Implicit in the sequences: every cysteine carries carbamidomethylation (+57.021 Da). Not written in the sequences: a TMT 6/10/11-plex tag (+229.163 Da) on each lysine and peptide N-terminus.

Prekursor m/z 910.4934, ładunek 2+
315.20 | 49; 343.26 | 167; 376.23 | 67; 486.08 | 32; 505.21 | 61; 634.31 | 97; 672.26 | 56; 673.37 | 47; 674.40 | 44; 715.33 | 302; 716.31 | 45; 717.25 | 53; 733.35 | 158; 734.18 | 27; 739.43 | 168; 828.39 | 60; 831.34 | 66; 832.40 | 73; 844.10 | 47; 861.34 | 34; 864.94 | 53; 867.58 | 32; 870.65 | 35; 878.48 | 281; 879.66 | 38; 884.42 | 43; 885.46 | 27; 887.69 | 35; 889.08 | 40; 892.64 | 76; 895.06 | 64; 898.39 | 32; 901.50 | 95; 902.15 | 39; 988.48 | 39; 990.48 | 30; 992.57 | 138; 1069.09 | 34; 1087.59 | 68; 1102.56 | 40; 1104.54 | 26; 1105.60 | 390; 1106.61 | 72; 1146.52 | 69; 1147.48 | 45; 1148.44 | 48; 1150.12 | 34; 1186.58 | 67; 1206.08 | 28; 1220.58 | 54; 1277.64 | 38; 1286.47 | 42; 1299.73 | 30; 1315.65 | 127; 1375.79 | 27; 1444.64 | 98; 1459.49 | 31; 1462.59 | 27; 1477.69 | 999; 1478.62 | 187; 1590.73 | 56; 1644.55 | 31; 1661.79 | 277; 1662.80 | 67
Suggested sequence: LPCDICVVEEK - confident, 99%
PTMs: only the fixed ones | Chemical formula: C73[13C]8H136N16[15N]2O24S2 | Explained intensity: 61% | Bond coverage: 9 of 10 | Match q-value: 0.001 | Protein match: Glycerol uptake facilitator protein (glpF, P0AER2) | Protein's organism: Escherichia coli | Peptide ends: one end was not made by the enzyme | Stretches of unproven order: P2-C3
Explained peaks:
376.23	y1
505.21	y2
634.31	y3
733.35	y4
832.40	y5
992.57	y6
1105.60	y7
1220.58	y8
1477.69	y10
739.43	y10²⁺
343.26	b1
715.33	b4
828.39	b5
988.48	b6
1186.58	b8
1315.65	b9
1444.64	b10
315.20	a1
901.50	parent-H2O²⁺
734.18	y4 M+1
1106.61	y7 M+1
1478.62	y10 M+1

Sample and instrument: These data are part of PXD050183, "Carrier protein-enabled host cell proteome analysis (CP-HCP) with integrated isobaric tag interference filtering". Origin (species): Escherichia coli. Sample details: strain: DH5-alpha; material: cell lysate digest; medium: LB broth. Proteins were subjected to digestion with trypsin. Instrument and fragmentation method: Orbitrap Fusion, CID. Fragment masses are of low resolution, good to about 0.5 m/z.